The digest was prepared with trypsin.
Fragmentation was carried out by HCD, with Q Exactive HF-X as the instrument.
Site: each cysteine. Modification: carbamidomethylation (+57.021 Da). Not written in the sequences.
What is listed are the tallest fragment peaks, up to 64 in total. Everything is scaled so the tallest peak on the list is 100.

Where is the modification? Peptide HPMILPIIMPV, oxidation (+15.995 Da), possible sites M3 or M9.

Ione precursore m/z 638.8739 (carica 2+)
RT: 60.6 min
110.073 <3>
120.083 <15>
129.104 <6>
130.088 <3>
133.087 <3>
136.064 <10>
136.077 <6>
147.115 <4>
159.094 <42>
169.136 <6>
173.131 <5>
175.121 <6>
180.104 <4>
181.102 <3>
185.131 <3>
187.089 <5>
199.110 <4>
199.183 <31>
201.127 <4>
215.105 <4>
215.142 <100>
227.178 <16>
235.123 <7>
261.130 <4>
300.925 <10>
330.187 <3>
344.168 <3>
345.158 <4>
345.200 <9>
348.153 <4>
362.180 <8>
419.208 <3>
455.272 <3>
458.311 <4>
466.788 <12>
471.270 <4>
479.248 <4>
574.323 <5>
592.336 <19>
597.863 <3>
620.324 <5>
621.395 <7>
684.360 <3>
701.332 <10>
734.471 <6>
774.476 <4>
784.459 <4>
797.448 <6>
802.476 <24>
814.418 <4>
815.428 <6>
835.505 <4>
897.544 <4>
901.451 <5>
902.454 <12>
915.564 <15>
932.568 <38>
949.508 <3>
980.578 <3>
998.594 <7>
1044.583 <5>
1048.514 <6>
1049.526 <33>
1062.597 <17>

The residue carrying it is M9: HPMILPIIM[Oxidation]PV. The modification must be on M9, not on M3, to fit b5 at 592.336, b7 at 802.476 and b8 at 915.564.

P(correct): 0.90
What each peak is: {"y2": 215.142, "b7": 802.476, "b5": 592.336, "b9": 1062.597, "b8": 915.564, "b6++": 345.200, "y3": 362.180, "b2": 235.123, "b9-CH4SO": 998.594, "b5-H2O": 574.323, "b9-H2O": 1044.583, "b8-H2O": 897.544, "internal PIIM[Oxidation]": 471.270, "b4": 479.248, "b7-H2O": 784.459, "a7": 774.476, "b3-H2O": 348.153, "internal PMIL": 455.272, "immonium H": 110.073, "y3-H2O": 344.168}